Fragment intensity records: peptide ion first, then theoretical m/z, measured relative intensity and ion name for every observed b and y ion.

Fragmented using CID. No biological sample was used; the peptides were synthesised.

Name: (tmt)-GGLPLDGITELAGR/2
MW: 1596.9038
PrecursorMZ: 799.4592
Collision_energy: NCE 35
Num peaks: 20
287.192 6 b1
303.178 2 y3
344.213 22 b2
416.262 12 y4
457.297 53 b3
545.304 1 y5
554.350 2 b4
646.352 3 y6
667.434 6 b5
759.436 1 y7
782.461 100 b6
816.457 93 y8
839.482 6 b7
931.484 5 y9
952.567 3 b8
1053.614 2 b9
1141.621 26 y11
1182.657 5 b10
1295.741 2 b11
1423.799 1 b13

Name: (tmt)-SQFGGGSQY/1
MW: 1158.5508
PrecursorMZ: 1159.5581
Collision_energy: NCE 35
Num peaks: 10
445.261 21 b2
568.236 2 y6
592.329 29 b3
649.351 21 b4
706.372 22 b5
715.305 4 y7
763.394 28 b6
843.363 3 y8
850.426 41 b7
978.484 100 b8

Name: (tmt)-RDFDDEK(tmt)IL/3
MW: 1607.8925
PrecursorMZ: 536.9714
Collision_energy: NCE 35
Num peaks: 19
193.639 2 b1^2
245.186 2 y2
251.153 16 b2^2
324.687 3 b3^2
382.200 78 b4^2
386.271 1 b1
439.714 100 b5^2
481.274 17 y6^2
501.298 1 b2
504.235 8 b6^2
602.444 12 y3
648.367 1 b3
682.864 12 b7^2
731.486 35 y4
739.406 4 b8^2
763.394 2 b4
846.513 20 y5
878.421 3 b5
1108.609 3 y7

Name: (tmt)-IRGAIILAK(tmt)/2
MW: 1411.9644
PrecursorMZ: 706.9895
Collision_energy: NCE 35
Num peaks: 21
343.254 22 b1
376.276 77 y1
427.295 4 b6^2
429.305 6 y6^2
447.313 61 y2
483.837 13 b7^2
499.355 43 b2
519.355 7 b8^2
535.866 17 y8^2
556.377 5 b3
560.397 55 y3
627.414 30 b4
673.481 39 y4
740.498 19 b5
786.565 21 y5
853.582 30 b6
857.602 18 y6
914.624 100 y7
966.666 45 b7
1037.703 69 b8
1070.725 5 y8

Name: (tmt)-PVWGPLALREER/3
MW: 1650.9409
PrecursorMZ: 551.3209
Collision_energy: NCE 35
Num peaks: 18
175.119 8 y1
304.162 39 y2
426.291 11 b2
433.204 4 y3
492.285 2 y8^2
520.796 4 y9^2
589.305 3 y4
610.379 16 b9^2
612.371 6 b3
613.836 8 y10^2
663.370 4 y11^2
669.392 22 b4
674.901 100 b10^2
702.389 1 y5
739.422 50 b11^2
879.529 3 b6
950.566 3 b7
1063.650 1 b8

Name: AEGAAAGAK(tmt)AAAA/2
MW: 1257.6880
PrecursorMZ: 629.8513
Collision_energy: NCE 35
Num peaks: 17
303.166 1 y4
400.183 2 b5
471.220 6 b6
478.772 11 b9^2
501.301 1 y10^2
514.290 28 b10^2
528.241 3 b7
549.809 87 b11^2
585.327 100 b12^2
594.333 2 y12^2
599.278 10 b8
660.424 7 y5
731.461 2 y6
788.483 8 y7
859.520 5 y8
956.536 4 b9
1027.573 1 b10

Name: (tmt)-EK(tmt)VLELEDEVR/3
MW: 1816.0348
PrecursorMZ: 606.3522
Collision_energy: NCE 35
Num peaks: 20
175.119 2 y1
274.187 29 y2
359.213 7 b1
403.230 15 y3
408.273 10 b3^2
464.815 9 b4^2
518.257 5 y4
529.337 18 b5^2
585.879 13 b6^2
647.299 2 y5
650.400 21 b7^2
707.913 99 b8^2
729.922 6 y10^2
760.384 8 y6
772.435 100 b9^2
821.969 9 b10^2
889.426 4 y7
1002.510 3 y8
1057.666 2 b5
1101.579 1 y9

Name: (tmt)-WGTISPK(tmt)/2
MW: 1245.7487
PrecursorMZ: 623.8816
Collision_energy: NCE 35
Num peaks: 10
376.276 28 y1
416.250 27 b1
473.271 100 b2
560.361 45 y3
574.319 34 b3
673.445 21 y4
687.403 32 b4
774.435 54 b5
831.514 55 y6
871.488 1 b6

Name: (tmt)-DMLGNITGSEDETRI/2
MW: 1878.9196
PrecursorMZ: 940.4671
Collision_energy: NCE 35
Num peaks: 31
288.203 1 y2
345.197 57 b1
389.251 43 y3
476.238 48 b2
518.293 56 y4
560.778 1 y10^2
589.322 43 b3
617.799 1 y11^2
633.320 28 y5
646.343 24 b4
702.852 1 y13^2
760.386 78 b5
762.363 9 y6
768.372 3 y14^2
849.395 11 y7
873.470 74 b6
874.920 93 b14^2
906.416 40 y8
974.518 37 b7
1007.464 68 y9
1031.539 15 b8
1118.571 14 b9
1120.548 29 y10
1234.591 19 y11
1247.614 32 b10
1291.612 78 y12
1362.641 100 b11
1404.697 34 y13
1491.683 43 b12
1535.737 46 y14
1592.731 4 b13

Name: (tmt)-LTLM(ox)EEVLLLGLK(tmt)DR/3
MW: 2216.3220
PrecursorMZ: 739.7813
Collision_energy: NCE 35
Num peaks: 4
628.419 14 y9^2
817.509 14 y5
962.507 14 b6
1022.112 100 b14^2

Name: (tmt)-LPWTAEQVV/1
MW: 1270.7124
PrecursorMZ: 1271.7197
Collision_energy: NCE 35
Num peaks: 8
440.307 1 b2
626.386 10 b3
727.434 13 b4
798.471 14 b5
927.514 36 b6
929.473 35 y8
1055.572 71 b7
1154.641 100 b8

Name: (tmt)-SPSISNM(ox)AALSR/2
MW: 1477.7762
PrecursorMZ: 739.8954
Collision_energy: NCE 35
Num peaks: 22
262.151 3 y2
317.202 84 b1
375.235 4 y3
446.272 5 y4
489.755 1 y9^2
501.287 8 b3
517.309 17 y5
581.798 12 y11^2
614.371 19 b4
664.345 5 y6
701.403 8 b5
778.388 4 y7
815.446 9 b6
865.420 19 y8
962.481 5 b7
978.504 5 y9
1033.519 7 b8
1065.536 4 y10
1104.556 12 b9
1162.589 100 y11
1217.640 9 b10
1304.672 10 b11